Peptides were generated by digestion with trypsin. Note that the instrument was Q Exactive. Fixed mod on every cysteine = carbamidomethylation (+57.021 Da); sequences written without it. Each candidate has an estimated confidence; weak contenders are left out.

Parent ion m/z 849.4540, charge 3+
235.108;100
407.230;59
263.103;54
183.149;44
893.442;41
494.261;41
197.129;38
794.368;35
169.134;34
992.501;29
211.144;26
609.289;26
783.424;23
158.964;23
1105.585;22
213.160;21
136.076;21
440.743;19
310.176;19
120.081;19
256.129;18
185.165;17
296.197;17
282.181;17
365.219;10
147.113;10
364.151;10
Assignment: DFTPIATTIADPVVLVVNADSPYK 0.90
PTMs: none; Formula: C117H184N26O37; Calculated monoisotopic mass: 2545.3316 Da; Precursor mass error: +3.4 ppm; Bond coverage: 11 of 23; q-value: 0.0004; Precursor neutral mass: 2545.340 Da
Annotation: a2 at 235.108, y3 at 407.230, b2 at 263.103, internal PI-CO at 183.149, y8 at 893.442, y4 at 494.261, internal PV at 197.129, y7 at 794.368, internal PV-CO at 169.134, y9 at 992.501, internal PI at 211.144, y5 at 609.289, y10 at 1105.585, internal VL at 213.160, imm Y at 136.076, y2 at 310.176, imm F at 120.081, internal VL-CO at 185.165, internal PVV at 296.197, internal PIA at 282.181, y1 at 147.113, b3 at 364.151